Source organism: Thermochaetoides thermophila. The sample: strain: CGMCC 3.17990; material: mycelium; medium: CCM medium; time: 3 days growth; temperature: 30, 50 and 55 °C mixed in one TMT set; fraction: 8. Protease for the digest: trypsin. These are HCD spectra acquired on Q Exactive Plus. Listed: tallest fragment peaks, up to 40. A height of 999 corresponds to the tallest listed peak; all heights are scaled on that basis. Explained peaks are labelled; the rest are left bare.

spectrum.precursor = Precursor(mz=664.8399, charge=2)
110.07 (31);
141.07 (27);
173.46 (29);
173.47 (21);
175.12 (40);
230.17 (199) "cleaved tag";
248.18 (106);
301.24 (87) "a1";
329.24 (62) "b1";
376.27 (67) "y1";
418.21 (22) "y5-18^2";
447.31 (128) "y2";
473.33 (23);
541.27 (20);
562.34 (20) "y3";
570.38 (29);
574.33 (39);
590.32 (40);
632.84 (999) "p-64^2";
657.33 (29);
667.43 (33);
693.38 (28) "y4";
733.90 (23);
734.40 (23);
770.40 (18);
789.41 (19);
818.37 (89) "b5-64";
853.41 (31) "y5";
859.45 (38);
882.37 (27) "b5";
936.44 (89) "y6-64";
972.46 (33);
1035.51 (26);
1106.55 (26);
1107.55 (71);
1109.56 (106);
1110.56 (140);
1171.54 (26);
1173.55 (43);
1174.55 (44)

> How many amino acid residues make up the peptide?
A total of 7 residues.

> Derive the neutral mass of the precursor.
Result 1327.665 Da; calc: (m/z − 1.00728) × 2.

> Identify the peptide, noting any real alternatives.
[+229.1629]-VM[+15.9949]C[+57.0215]MDAK[+229.1629]
Match probability: 0.99
Alternative assignments: none

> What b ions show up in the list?
b1 and b5.

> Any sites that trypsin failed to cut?
None were missed.

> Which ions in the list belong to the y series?
y1, y2, y3, y4 and y5.